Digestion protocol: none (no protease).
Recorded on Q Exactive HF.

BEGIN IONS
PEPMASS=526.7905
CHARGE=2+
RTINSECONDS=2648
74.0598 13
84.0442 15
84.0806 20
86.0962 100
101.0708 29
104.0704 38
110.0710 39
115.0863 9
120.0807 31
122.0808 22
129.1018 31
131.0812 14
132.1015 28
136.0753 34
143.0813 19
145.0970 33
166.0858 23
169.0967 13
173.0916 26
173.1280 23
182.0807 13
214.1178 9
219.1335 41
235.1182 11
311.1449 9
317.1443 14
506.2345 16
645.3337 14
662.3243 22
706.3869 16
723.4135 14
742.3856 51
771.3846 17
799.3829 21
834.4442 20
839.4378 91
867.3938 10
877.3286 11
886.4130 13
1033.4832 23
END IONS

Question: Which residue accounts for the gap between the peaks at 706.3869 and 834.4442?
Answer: The step is 128.0573; glutamine (Q) has residue mass 128.0586 and matches it.

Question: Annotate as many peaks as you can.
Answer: 74.06 (a1), 84.04 (immonium Q-NH3), 86.10 (immonium L/I), 101.07 (immonium Q), 132.10 (y1), 136.08 (immonium Y), 145.10 (a2), 173.09 (b2), 219.13 (y2), 706.39 (b6), 834.44 (b7)

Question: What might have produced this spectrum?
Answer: TAIRTYQSI
Chance of being right: 98%
Alternative assignments: none found

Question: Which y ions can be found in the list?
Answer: y1 and y2.